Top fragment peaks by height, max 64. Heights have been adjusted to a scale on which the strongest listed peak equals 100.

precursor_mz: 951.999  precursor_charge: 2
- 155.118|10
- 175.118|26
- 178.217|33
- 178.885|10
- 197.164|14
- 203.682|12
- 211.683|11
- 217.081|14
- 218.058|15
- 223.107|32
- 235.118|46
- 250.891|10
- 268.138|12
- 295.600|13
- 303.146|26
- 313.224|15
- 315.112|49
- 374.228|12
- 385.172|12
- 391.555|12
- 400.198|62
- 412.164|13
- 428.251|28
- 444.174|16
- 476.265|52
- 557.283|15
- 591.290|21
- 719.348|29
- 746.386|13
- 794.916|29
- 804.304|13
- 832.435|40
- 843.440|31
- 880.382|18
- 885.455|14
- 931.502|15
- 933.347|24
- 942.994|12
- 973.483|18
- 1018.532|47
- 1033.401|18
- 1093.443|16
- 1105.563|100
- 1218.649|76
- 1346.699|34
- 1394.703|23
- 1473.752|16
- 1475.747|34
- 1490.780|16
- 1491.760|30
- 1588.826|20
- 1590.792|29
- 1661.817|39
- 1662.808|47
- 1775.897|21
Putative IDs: {"KLADEQLSSVIQDMAVR": "99%"}
Modifications: none
Elemental formula: C80H139N23O28S
Residues the ladder does not order: K1-L2, M14-V16
Annotated peaks: 175.118 is y1+; 313.224 is b3+; 428.251 is b4+; 444.174 is int. ADEQ; 476.265 is y4+; 557.283 is b5+; 591.290 is y5+; 719.348 is y6+; 832.435 is y7+; 885.455 is b8+; 931.502 is y8+; 942.994 is precursor-H2O++; 1018.532 is y9+; 1105.563 is y10+; 1218.649 is y11+; 1346.699 is y12+; 1475.747 is y13+; 1590.792 is y14+; 1661.817 is y15+; 1662.808 is y15+ isotope

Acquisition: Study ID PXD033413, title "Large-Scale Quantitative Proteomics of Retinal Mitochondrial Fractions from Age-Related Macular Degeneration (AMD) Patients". The sample derives from Homo sapiens. The sample: material: retinal pigment epithelium, organelle-enriched fraction; clinical group: no AMD (Minnesota Grading System stage 1). The peptides result from digestion with trypsin. Instrument for these spectra: Orbitrap Fusion Lumos.